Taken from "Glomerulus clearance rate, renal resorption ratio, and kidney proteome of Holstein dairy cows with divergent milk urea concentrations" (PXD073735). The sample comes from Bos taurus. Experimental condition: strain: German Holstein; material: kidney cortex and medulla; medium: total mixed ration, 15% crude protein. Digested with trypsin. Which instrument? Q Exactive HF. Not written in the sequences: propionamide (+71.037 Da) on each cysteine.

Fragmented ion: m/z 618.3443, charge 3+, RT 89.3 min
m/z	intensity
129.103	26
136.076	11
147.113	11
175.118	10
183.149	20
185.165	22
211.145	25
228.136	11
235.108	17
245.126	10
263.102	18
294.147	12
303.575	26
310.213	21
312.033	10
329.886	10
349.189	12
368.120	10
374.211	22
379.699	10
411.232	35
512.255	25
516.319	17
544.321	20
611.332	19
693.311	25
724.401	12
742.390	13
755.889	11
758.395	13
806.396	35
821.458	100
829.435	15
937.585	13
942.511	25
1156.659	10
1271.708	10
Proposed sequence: M[+15.9949]LLMMGLLLPLVYAMK
Chance of being right: 0.70
Could also be: MLLM[+15.9949]MGLLLPLVYAMK, probability 0.15; MLLMM[+15.9949]GLLLPLVYAMK, probability 0.15
Positional isomers that this scan does not fully resolve.
Organism: Bos taurus
Measured neutral mass: 1852.011 Da
Fragment assignments for the first candidate: 129.103 -> y1-H2O, 136.076 -> imm(Y), 147.113 -> y1, 183.149 -> internal LP-CO, 211.145 -> internal LP, 235.108 -> internal YA, 310.213 -> b3-CH4SO, 349.189 -> y3, 374.211 -> b3, 411.232 -> y7(2+), 512.255 -> y4, 693.311 -> b6, 724.401 -> y6, 806.396 -> b7, 821.458 -> y7